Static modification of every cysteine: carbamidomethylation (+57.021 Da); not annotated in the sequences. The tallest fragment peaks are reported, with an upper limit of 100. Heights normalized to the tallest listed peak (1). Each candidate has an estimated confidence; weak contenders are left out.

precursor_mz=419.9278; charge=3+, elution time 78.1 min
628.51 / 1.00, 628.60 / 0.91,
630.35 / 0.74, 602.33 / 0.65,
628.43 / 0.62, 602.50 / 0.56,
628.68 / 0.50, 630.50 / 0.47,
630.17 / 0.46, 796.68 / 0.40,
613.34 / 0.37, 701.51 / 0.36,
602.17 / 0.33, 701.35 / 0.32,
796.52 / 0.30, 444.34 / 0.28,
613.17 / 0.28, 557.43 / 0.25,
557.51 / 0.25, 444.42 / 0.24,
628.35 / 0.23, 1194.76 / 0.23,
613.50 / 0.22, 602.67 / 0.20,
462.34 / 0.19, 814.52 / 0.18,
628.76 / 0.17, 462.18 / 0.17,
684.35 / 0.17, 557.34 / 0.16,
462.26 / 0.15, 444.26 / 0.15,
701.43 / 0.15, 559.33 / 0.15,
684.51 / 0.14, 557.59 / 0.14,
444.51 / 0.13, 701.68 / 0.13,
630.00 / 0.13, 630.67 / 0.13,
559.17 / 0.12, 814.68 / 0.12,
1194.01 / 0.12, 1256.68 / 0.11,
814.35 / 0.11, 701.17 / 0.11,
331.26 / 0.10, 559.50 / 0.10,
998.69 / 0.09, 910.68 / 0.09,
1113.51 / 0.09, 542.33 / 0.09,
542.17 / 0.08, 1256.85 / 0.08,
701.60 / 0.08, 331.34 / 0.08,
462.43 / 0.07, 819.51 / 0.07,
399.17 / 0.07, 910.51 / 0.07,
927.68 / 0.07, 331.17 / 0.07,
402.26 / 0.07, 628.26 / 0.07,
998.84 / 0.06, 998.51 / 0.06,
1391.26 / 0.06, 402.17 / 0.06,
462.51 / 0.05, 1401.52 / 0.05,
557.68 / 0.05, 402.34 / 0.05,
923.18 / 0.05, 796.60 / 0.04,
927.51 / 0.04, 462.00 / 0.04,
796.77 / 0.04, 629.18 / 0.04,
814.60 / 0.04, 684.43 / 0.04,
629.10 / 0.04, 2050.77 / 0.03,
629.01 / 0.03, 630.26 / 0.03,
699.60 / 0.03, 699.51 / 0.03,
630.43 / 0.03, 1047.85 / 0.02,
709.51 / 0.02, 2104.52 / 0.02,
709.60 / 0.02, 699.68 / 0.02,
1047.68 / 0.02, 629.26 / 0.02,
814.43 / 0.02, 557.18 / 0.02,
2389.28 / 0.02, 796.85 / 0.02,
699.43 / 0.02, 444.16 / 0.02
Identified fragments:
y3 +AIK: 331.26
y4 +I: 444.34
y5 +I: 557.43
y6 +A: 628.51
y7 +A: 699.60
y8 +P: 796.68
y9 +N: 910.68
y10 +H: 1047.85
b4: 462.34
b5 +P: 559.33
b6 +A: 630.35
b7 +A: 701.51
b8 +I: 814.52
b9 +I: 927.68
b10 +A: 998.69
b5-17: 542.33
b7-17: 684.51
Ranking:
1. PLHNPAAIIAIK [almost certain, 99%]
Modified residues: none; Chemical formula: C59H100N16O14; Share of listed intensity explained: 26%; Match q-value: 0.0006; Protein: Acetate kinase (ackA, Q6MTX5); Specificity: one end was not made by the enzyme; Residues whose order the peaks leave open: P1-L2, I11-K12

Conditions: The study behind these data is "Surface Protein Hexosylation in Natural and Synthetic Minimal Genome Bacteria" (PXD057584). The study's record names Mycoplasmoides genitalium G37 and Mycoplasma mycoides subsp. capri str. GM12. Stationary-phase cells grown in SP4 with maltose, PBS-washed, osmotically lysed, membranes pelleted at 36,000 x g; Rapigest, reduction/alkylation, trypsin/Lys-C digest, C18 cleanup; nanoLC C18 on Orbitrap Velos Pro, top-18 CID DDA. Conditions of this sample: strain: JCVI-Syn3A; material: membrane-enriched cell fraction; genotype: synthetic minimal genome; medium: SP4 medium with 3 mg/mL maltose; time: stationary phase; extract: trypsin/Lys-C digest, C18 cleanup. The protease here was trypsin. The peptides were measured on LTQ Orbitrap Velos Pro. The fragment scans are low resolution (about ±0.5 m/z).